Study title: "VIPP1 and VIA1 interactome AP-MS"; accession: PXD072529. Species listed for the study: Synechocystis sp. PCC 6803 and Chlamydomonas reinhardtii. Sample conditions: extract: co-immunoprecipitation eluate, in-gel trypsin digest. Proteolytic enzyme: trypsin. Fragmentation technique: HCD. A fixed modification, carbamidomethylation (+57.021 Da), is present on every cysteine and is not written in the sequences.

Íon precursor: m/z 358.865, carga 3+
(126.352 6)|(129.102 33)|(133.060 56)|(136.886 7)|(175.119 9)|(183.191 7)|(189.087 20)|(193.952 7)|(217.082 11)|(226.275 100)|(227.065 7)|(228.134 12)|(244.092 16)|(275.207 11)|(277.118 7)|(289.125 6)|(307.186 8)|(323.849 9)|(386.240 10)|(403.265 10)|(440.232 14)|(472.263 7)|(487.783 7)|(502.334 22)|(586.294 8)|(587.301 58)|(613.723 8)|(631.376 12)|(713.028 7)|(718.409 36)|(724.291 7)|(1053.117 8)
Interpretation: DQISEVQKK
Posterior probability: 0.99
Close rivals: n/a
Modified residues: none; Formula: C45H79N13O17; Calculated monoisotopic mass: 1073.5717 Da; Explained intensity: 30%; Backbone bonds with an ion: 6 of 8; Protein match: Large ribosomal subunit protein eL24-related N-terminal domain-containing protein (CHLRE_09g391097v5, A0A2K3DE61); Taxon: Chlamydomonas reinhardtii; Neutral mass: 1073.573 Da; Order not fixed by the main ion series: D1-Q2
Fragment ions:
275.207: y2
403.265: y3
502.334: y4
631.376: y5
718.409: y6
244.092: b2
129.102: y1-H2O
386.240: y3-NH3
307.186: y5-H2O++
227.065: b2-NH3